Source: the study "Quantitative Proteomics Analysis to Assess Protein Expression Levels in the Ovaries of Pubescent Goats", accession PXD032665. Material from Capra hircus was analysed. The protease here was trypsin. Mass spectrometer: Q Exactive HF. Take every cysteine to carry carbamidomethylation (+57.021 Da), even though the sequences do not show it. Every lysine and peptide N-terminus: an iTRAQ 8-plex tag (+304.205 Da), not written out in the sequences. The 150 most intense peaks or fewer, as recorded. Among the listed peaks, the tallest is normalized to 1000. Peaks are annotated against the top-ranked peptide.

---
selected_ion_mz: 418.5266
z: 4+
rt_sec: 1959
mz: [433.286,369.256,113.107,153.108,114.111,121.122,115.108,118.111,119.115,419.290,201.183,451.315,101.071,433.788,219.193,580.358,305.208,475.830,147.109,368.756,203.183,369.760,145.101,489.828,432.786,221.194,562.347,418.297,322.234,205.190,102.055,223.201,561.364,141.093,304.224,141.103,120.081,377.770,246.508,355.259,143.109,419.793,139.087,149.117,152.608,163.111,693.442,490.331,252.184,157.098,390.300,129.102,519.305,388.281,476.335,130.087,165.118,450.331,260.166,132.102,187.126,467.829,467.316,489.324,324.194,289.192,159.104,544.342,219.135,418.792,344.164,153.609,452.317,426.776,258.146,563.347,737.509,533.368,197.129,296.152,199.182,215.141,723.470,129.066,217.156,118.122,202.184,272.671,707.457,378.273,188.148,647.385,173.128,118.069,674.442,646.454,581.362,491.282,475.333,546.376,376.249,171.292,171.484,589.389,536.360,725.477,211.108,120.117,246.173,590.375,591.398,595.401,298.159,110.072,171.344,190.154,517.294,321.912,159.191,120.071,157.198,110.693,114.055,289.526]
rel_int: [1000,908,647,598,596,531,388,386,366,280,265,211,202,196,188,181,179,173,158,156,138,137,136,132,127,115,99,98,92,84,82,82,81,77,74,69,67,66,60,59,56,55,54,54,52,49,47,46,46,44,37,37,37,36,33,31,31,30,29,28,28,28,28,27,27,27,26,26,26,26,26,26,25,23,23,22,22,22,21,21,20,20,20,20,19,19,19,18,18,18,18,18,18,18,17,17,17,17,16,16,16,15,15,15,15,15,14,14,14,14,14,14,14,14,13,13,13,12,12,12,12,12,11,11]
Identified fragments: 451.315 y1+ | 580.358 y2+ | 693.442 y3+ | 737.509 b1+ | 369.256 b1++ | 433.286 b3++ | 489.828 b4++ | 546.376 b5++ | 562.347 y2-H2O+ | 102.055 immonium E | 305.208 whole tag | 113.107 tag reporter | 114.111 tag reporter | 115.108 tag reporter | 118.111 tag reporter | 118.122 tag reporter | 119.115 tag reporter | 120.117 tag reporter | 121.122 tag reporter | 369.760 b1++ iso1 | 433.788 b3++ iso1 | 452.317 y1+ iso1 | 490.331 b4++ iso1 | 563.347 y2-H2O+ iso1 | 581.362 y2+ iso1
Possible peptides:
- KAGLLEK	95%
PTMs: only the fixed ones; Molecular formula: C55[13C]21H135N18[15N]3O19; Calculated mass: 1670.0859 Da; Intensity explained: 55%; Backbone bonds with an ion: 5 of 6; From protein: Arginase (ARG1, A0A8C2P864); Residues: 33-39; Taxon: Capra hircus; Residues the ladder does not order: A2-G3